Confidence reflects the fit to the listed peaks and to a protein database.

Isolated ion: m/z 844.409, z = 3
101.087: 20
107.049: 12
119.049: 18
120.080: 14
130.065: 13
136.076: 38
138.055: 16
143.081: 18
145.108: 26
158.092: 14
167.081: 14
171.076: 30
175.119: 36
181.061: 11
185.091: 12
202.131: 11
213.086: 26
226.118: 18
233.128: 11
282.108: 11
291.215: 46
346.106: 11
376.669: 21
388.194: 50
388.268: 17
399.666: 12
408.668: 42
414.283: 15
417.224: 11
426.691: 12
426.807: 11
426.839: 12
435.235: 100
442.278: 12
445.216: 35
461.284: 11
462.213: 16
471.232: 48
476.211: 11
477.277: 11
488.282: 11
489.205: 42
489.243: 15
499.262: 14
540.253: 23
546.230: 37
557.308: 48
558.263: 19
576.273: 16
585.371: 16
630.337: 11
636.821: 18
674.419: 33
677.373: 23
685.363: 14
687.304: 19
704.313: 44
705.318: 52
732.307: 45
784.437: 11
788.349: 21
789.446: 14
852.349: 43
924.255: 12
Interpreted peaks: 175.119 y1, 435.235 y3, 202.131 b1, 388.194 b3, 489.243 b4, 576.273 b5, 705.318 b6, 852.349 b7, 158.092 y1-17, 417.224 y3-18, 636.821 y10-18^2, 471.232 b4-18, 558.263 b5-18, 687.304 b6-18, 788.349 b7-64, 136.076 imm Y, 145.108 whole tag
Interpretation: (itraq4)-GGETSEM(ox)YLIQPDSSVK(glut)PYR
Match probability: 35%
Competing matches: -
Precursor neutral mass: 2530.205 Da

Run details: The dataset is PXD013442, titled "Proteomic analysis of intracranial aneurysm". Sample origin: Homo sapiens. The study examines the proteomic basis of intracranial aneurysm formation, rupture and subsequent cerebral vasospasm. Pooled brain vessel tissue and serum from three patient subgroups with intracranial aneurysm and a control group without cerebrovascular disorder were compared by iTRAQ labelling, with each run holding all four groups. Experimental condition: material: brain vessel tissue; groups in itraq mix: control and three intracranial aneurysm subgroups (pooled). Protease used: trypsin. Spectra were recorded on LTQ Orbitrap using HCD fragmentation.